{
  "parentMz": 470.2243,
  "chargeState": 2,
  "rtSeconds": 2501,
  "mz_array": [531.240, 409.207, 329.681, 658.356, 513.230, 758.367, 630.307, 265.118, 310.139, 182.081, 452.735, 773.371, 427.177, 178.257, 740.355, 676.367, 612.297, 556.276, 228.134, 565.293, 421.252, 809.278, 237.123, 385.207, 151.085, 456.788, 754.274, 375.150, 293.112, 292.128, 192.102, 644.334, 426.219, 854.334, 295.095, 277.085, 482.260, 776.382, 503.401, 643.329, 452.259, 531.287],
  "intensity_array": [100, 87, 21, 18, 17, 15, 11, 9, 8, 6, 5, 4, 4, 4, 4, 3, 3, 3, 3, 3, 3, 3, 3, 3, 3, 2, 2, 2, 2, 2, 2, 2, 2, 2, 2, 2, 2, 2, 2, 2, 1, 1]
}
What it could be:
1. GTDTGVVQY | firm
Mods: none | Calculated mass: 938.4345 Da | Error: -0.5 ppm | Share of listed intensity explained: 71% | Bonds covered: 4 of 8 | Protein match: WD repeat-containing protein 19 (WDR19, Q8NEZ3) | Residues: 491-499 | Taxon: Homo sapiens | Precursor neutral mass: 938.434 Da
Matched peaks: y1 182.081; internal VQ 228.134; y2-H2O 292.128; y2-NH3 293.112; y2 310.139; b4 375.150; y3 409.207; b6-H2O 513.230; b6 531.240; y5 565.293; b7-H2O 612.297; b7 630.307; b8-H2O 740.355; b8 758.367

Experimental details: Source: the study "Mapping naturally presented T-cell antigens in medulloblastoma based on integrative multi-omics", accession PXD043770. The sample material stems from Homo sapiens. Experimental condition: material: brain tumor tissue; clinical group: medulloblastoma; extract: HLA class I immunoprecipitation (W6/32). The peptides were not produced by a protease digestion step. Fragmentation: CID; instrument: Orbitrap Fusion Lumos.